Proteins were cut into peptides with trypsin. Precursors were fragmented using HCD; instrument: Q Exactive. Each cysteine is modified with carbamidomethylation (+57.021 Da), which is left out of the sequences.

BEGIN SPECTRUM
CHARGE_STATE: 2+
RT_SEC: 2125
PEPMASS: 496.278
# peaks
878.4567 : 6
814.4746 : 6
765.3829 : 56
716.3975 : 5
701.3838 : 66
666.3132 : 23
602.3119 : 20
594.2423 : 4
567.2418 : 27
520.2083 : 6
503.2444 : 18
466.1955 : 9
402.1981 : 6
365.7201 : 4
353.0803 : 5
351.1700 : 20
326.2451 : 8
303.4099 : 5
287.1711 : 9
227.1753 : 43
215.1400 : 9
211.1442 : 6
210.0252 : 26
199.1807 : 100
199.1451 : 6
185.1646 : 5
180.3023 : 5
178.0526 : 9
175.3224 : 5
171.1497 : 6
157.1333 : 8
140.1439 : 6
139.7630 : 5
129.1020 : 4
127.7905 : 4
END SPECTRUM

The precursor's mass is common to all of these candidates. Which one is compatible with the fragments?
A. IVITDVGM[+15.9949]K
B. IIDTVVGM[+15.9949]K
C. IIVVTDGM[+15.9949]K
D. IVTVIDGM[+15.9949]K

Result: C, IIVVTDGM[+15.9949]K.

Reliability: confident, 99%
Peak identities: [(351.1700, "y3"), (466.1955, "y4"), (567.2418, "y5"), (666.3132, "y6"), (765.3829, "y7"), (878.4567, "y8"), (227.1753, "b2"), (326.2451, "b3"), (129.1020, "y1-H2O"), (287.1711, "y3-CH4SO"), (402.1981, "y4-CH4SO"), (503.2444, "y5-CH4SO"), (602.3119, "y6-CH4SO"), (701.3838, "y7-CH4SO"), (199.1807, "a2"), (171.1497, "internal VV-CO"), (199.1451, "internal VV")]